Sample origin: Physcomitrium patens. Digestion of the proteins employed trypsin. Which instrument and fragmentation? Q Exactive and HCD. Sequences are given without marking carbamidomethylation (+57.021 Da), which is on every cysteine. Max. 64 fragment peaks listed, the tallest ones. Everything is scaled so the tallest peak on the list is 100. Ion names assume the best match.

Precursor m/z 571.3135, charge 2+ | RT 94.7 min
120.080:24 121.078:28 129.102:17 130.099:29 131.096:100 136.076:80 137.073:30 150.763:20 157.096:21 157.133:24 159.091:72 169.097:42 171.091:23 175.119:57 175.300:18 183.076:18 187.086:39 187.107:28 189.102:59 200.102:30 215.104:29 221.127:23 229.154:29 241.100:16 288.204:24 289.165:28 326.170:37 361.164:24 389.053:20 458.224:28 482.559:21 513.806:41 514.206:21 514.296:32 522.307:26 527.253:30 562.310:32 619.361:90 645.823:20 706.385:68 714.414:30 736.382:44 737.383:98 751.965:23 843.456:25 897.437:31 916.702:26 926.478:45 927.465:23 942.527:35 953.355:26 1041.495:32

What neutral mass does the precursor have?
By the relation M = (m/z − 1.00728) × 2, M is 1140.612 Da.

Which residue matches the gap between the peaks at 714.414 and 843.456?
It works out to 129.042, which fits glutamate (E) (residue mass 129.043).

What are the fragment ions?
{"175.119": "y(1)", "288.204": "y(2)", "514.296": "y(4)", "714.414": "y(6)", "843.456": "y(7)", "942.527": "y(8)", "200.102": "b(2)", "183.076": "b(2)-NH3", "562.310": "p-H2O++"}

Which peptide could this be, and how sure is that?
QAVETVPELR
Estimated probability: 0.99